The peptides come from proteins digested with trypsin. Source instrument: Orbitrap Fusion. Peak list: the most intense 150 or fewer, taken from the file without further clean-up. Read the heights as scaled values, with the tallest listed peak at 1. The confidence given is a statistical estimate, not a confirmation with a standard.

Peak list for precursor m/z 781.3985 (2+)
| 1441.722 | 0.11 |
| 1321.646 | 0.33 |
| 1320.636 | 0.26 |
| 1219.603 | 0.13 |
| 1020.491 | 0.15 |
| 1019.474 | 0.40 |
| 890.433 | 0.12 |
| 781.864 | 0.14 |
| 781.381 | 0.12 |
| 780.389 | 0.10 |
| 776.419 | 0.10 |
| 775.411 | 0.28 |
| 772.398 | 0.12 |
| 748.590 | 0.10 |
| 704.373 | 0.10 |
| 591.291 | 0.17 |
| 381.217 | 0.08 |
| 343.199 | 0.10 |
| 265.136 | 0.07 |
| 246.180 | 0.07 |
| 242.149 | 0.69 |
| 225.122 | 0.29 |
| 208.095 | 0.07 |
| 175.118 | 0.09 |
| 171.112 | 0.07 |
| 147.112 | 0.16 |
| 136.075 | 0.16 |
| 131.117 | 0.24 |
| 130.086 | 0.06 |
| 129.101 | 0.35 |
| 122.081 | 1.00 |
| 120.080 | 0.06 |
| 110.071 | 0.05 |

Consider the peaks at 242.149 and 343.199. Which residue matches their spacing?
With a residue mass of 101.048, threonine (T) matches the gap of 101.050.

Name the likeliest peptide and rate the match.
* IQTTVEDAINAC(+57.02)VK - secure

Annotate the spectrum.
129.101: y1-H2O, 130.086: y1-NH3, 147.112: y1, 225.122: b2-NH3, 242.149: b2, 246.180: y2, 343.199: b3, 591.291: y5, 704.373: y6, 772.398: parent-H2O^2, 775.411: y7, 776.419: y7 M+1, 890.433: y8, 1019.474: y9, 1219.603: y11, 1320.636: y12, 1321.646: y12 M+1

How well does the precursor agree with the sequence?
By calculation the m/z is 781.3982, which means an error of +0.4 ppm.

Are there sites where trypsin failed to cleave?
There are none.